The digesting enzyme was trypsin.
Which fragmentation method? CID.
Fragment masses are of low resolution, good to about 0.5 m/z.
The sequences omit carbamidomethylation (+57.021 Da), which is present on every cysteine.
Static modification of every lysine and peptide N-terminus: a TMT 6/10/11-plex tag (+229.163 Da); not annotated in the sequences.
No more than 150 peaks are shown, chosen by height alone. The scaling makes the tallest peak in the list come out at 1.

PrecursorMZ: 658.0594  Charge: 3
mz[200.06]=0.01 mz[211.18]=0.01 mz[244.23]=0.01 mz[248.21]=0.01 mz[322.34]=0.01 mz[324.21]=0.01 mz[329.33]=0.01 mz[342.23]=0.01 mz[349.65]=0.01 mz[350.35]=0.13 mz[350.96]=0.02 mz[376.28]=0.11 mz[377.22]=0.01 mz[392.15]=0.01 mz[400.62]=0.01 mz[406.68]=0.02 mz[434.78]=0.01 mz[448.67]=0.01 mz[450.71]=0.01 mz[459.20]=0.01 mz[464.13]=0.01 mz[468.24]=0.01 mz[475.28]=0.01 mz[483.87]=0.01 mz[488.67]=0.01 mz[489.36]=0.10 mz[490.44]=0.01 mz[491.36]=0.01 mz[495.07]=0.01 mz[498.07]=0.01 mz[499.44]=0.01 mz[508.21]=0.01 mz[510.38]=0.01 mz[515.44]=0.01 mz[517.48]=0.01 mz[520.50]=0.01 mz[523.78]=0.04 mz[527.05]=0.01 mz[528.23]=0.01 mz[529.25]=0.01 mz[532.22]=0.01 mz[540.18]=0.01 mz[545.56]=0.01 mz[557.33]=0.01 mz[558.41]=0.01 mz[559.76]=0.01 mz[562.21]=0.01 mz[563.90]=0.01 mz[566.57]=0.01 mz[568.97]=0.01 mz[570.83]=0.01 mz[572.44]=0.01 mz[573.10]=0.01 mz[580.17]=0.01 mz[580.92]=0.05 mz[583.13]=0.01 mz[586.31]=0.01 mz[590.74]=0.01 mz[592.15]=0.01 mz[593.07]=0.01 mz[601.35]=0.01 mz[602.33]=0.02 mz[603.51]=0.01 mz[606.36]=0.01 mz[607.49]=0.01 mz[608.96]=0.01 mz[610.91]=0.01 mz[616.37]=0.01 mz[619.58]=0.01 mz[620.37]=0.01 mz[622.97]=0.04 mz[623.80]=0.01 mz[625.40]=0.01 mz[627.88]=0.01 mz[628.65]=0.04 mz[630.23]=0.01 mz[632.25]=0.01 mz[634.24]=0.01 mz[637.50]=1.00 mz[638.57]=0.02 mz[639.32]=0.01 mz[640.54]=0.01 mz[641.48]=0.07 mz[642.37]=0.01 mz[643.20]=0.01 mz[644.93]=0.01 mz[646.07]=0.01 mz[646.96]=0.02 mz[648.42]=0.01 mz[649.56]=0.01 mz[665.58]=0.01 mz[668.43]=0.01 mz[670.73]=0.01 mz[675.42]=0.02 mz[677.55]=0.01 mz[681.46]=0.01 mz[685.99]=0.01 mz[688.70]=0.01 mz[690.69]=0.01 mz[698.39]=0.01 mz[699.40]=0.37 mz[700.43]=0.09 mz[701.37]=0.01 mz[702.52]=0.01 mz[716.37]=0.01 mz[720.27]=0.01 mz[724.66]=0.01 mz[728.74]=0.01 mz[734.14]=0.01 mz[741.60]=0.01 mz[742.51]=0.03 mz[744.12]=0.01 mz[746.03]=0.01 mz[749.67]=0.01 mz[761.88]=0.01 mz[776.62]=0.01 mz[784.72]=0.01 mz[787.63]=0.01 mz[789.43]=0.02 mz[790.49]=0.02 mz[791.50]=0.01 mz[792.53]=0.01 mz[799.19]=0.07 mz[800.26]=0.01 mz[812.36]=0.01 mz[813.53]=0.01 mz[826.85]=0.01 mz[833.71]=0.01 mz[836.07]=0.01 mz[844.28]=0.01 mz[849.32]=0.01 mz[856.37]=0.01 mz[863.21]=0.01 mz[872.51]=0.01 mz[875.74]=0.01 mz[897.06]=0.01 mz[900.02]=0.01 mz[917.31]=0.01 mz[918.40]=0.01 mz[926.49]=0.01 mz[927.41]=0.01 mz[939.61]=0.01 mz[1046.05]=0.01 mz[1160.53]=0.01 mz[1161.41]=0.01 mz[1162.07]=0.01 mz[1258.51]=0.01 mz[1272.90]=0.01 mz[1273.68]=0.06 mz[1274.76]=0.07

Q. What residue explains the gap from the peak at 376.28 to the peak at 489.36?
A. Measured gap 113.08 versus residue mass 113.08: a match to leucine or isoleucine (L/I).

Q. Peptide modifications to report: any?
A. No, nothing to report.

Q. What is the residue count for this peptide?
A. The peptide has 13 residues.

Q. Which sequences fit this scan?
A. VFQANQENLPILK
Posterior probability: 99%

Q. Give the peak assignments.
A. 350.35 y4^2, 376.28 y1, 377.22 y1+i, 489.36 y2, 490.44 y2+i, 523.78 b7^2, 580.92 b8^2, 637.50 b9^2, 699.40 y4, 700.43 y4+i, 742.51 b11^2, 799.19 b12^2, 1273.68 b9

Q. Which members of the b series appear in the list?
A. b7, b8, b9, b11 and b12.